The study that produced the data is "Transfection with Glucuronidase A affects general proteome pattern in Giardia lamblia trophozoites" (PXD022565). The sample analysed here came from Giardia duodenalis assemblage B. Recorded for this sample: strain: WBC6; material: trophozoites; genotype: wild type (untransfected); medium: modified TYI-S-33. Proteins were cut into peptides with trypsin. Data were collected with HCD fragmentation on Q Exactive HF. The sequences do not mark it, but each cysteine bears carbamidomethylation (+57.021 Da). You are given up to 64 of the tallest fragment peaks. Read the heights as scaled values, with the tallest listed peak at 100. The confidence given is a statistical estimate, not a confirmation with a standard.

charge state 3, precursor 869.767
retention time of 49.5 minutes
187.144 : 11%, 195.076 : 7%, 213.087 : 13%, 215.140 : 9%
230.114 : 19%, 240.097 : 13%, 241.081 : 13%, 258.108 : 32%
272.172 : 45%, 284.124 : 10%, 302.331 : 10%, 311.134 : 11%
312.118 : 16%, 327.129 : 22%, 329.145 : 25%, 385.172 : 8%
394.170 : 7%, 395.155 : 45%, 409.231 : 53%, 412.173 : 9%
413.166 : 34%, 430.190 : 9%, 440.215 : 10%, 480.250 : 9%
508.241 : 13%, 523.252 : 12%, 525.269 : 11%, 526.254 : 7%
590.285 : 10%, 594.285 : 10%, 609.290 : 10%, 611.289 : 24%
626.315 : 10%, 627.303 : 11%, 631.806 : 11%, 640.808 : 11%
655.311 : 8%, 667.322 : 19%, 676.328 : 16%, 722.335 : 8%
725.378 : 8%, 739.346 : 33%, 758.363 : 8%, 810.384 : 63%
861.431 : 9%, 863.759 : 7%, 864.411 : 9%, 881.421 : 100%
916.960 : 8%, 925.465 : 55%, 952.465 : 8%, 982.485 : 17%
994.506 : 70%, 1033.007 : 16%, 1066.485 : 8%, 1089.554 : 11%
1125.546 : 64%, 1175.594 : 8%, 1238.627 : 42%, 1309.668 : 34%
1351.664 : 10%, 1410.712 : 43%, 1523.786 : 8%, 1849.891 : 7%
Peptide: QEATLTNPDNLTALMIAAQSDHPR 99%
Molecular formula: C109H179N33O39S
Theoretical neutral mass: 2606.2759 Da
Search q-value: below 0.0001
Protein match: Protein 21.1 (QR46_0232, A0A132P0C5)
Observed mass: 2606.279 Da
Residues the ladder does not order: Q1-E2, P8-N10, S20-D21, P23-R24
Peak identities: 272.17 = y2, 409.23 = y3, 611.29 = y5, 739.35 = y6, 810.38 = y7, 881.42 = y8, 994.51 = y9, 1125.55 = y10, 1238.63 = y11, 1309.67 = y12, 1410.71 = y13, 1523.79 = y14, 925.47 = y17++, 982.49 = y18++, 1033.01 = y19++, 1089.55 = y20++, 1175.59 = y22++, 258.11 = b2, 329.15 = b3, 430.19 = b4, 758.36 = b7, 240.10 = b2-H2O, 241.08 = b2-NH3, 311.13 = b3-H2O, 312.12 = b3-NH3, 413.17 = b4-NH3, 525.27 = b5-H2O, 526.25 = b5-NH3, 626.32 = b6-H2O, 627.30 = b6-NH3, 1066.49 = b10-H2O, 230.11 = a2, 863.76 = p-H2O+++, 187.14 = internal-TL-CO, 213.09 = internal-PD, 215.14 = internal-TL, 327.13 = internal-NPD, 440.22 = internal-PDNL